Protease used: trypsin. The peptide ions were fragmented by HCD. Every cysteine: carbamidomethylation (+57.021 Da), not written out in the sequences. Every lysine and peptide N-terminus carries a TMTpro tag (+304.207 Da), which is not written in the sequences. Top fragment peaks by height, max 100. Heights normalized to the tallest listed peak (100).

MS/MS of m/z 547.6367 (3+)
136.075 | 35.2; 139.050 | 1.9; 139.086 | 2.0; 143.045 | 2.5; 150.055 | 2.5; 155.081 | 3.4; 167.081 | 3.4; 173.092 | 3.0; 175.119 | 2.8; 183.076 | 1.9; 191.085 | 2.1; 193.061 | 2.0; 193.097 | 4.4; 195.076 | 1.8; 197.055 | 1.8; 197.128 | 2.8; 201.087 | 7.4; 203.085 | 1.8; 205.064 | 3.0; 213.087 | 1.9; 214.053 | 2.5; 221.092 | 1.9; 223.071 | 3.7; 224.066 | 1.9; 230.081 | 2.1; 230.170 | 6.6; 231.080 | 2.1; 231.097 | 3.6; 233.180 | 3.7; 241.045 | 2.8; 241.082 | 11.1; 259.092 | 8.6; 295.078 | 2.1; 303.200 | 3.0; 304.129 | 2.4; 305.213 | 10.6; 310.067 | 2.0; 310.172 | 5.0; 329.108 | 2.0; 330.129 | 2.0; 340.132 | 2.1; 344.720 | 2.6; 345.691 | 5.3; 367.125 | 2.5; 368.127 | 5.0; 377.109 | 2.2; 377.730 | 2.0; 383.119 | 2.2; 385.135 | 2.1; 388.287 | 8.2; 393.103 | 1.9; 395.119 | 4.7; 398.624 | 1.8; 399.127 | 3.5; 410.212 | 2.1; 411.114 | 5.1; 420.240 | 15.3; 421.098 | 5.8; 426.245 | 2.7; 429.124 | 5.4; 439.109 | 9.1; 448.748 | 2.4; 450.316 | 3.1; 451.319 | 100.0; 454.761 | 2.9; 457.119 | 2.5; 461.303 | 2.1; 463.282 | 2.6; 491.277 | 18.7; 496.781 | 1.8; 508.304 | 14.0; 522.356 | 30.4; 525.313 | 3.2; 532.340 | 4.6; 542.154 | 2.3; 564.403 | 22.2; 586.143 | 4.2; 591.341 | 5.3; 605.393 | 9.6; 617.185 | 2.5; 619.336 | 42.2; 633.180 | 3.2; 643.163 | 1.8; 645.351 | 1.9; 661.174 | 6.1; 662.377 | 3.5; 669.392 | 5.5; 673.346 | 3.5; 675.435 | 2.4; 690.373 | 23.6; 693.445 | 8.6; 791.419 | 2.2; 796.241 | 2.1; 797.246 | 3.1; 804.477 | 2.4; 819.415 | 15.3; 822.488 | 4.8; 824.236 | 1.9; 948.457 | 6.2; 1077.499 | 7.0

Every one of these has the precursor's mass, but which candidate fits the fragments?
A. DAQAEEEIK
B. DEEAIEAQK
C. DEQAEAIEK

DAQAEEEIK, labeled A.

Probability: 0.99
Marked peaks: 451.319 is y1 | 619.336 is b3 | 690.373 is b4 | 564.403 is y2 | 491.277 is b2 | 819.415 is b5 | 420.240 is b1 | 241.082 is EE-H2O internal | 305.213 is cleaved tag | 693.445 is y3 | 259.092 is EE internal | 201.087 is AE internal | 1077.499 is b7 | 948.457 is b6 | 591.341 is a3 | 822.488 is y4 | 231.097 is EE-CO internal | 673.346 is b4-NH3 | 662.377 is a4 | 173.092 is AE-CO internal | 463.282 is a2 | 675.435 is y3-H2O | 804.477 is y4-H2O | 791.419 is a5 | 330.129 is AEE internal | 183.076 is AE-H2O internal